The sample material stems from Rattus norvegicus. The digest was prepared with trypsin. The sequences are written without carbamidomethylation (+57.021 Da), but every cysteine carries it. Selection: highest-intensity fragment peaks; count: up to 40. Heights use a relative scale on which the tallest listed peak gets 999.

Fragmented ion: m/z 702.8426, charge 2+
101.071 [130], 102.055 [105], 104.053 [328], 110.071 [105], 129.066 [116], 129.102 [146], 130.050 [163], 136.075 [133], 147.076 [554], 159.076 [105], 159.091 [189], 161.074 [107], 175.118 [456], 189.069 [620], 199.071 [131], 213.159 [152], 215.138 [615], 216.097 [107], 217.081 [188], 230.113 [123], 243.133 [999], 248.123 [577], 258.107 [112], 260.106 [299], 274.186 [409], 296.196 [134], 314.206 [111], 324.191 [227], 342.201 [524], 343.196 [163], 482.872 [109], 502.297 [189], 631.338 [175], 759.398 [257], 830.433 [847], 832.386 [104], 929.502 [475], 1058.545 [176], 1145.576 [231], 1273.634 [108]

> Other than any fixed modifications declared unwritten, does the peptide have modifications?
None to report.

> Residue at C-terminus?
Arginine, symbol R.

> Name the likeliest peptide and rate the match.
MGASEVAQEVEVR
Match probability: 99%

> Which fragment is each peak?
| m/z | ion |
|---|---|
| 175.118 | y1 +R |
| 274.186 | y2 +V |
| 502.297 | y4 +VE |
| 631.338 | y5 +E |
| 759.398 | y6 +Q |
| 830.433 | y7 +A |
| 929.502 | y8 +V |
| 1058.545 | y9 +E |
| 1145.576 | y10 +S |
| 1273.634 | y12 +GA |
| 189.069 | b2 +MG |
| 260.106 | b3 +A |
| 161.074 | a2 |
| 129.066 | GA internal |
| 159.076 | AS internal |
| 199.071 | SE-H2O internal |
| 216.097 | GAS internal |
| 217.081 | SE internal |
| 230.113 | QE-CO internal |
| 258.107 | QE internal |
| 101.071 | imm Q |
| 102.055 | imm E |
| 104.053 | imm M |

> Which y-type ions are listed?
y1, y2, y4, y5, y6, y7, y8, y9, y10 and y12.

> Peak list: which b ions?
b2 and b3.

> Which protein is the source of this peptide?
Alpha-1-macroglobulin (A1m, Q63041), residues 730 to 742; the same sequence is also encoded elsewhere (other genes: 1).